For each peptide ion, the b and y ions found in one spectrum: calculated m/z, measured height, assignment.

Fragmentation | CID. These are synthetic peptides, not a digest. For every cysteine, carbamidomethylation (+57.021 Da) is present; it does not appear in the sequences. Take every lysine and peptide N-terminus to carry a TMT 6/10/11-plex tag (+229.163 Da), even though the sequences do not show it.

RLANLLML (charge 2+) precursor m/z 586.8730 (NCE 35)
263.142 / 4% = y2
342.721 / 6% = b4^2+
376.226 / 1% = y3
386.271 / 3% = b1
399.263 / 12% = b5^2+
455.805 / 67% = b6^2+
489.311 / 2% = y4
499.355 / 4% = b2
521.326 / 100% = b7^2+
570.393 / 5% = b3
684.435 / 2% = b4
797.519 / 8% = b5
910.604 / 19% = b6
1041.644 / 3% = b7

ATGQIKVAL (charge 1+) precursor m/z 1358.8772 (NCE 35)
459.276 / 1% = b3
587.335 / 9% = b4
659.465 / 11% = y4
700.419 / 12% = b5
772.549 / 6% = y5
900.608 / 2% = y6
957.629 / 7% = y7
1057.677 / 96% = b6
1058.677 / 21% = y8
1156.745 / 100% = b7
1227.782 / 72% = b8

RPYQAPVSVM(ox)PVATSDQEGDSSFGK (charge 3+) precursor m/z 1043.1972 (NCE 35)
376.276 / 14% = y1
386.271 / 10% = b1
433.297 / 14% = y2
471.772 / 10% = b6^2+
521.306 / 14% = b7^2+
528.264 / 10% = y8^2+
564.822 / 10% = b8^2+
580.366 / 19% = y3
614.356 / 24% = b9^2+
667.398 / 14% = y4
687.874 / 57% = b10^2+
736.400 / 10% = b11^2+
743.847 / 14% = y12^2+
754.430 / 76% = y5
774.446 / 5% = b4
779.365 / 10% = y13^2+
785.934 / 19% = b12^2+
821.453 / 29% = b13^2+
845.483 / 29% = b5
869.457 / 14% = y6
871.977 / 19% = b14^2+
877.426 / 29% = y15^2+
915.493 / 10% = b15^2+
926.478 / 43% = y7
942.536 / 10% = b6
973.006 / 100% = b16^2+
1000.478 / 24% = y17^2+
1055.521 / 14% = y8
1101.557 / 19% = b18^2+
1128.636 / 10% = b8
1130.068 / 5% = b19^2+
1142.054 / 5% = y20^2+
1183.579 / 38% = y9
1187.581 / 48% = b20^2+
1227.705 / 14% = b9
1231.097 / 10% = b21^2+
1241.602 / 5% = y22^2+
1274.613 / 5% = b22^2+
1298.606 / 19% = y10
1348.147 / 10% = b23^2+
1371.660 / 14% = y24^2+
1374.740 / 19% = b10
1376.658 / 14% = b24^2+
1385.638 / 19% = y11
1486.686 / 48% = y12
1557.723 / 29% = y13
1570.861 / 5% = b12
1753.844 / 14% = y15